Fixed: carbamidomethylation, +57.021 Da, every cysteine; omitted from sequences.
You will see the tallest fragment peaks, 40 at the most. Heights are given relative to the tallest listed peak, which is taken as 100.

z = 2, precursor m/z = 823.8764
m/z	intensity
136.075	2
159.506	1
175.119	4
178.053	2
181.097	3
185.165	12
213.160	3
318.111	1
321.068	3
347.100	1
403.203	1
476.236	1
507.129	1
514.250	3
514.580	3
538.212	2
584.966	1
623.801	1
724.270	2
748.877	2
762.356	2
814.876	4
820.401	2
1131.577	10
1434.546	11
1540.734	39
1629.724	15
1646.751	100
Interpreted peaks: 175.119 y1, 403.203 y3, 814.876 p-H2O^2, 1646.751 p
Rank 1: NPARDEEGVFENNR
Probability: 60%
Neutral mass: 1645.738 Da

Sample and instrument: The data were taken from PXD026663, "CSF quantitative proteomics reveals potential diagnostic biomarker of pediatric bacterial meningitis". Sample: Homo sapiens. Sample conditions: material: cerebrospinal fluid. Proteins were proteolysed with trypsin. Recorded on Q Exactive. Fragments with a clear isotope pattern were recalculated as singly charged ions.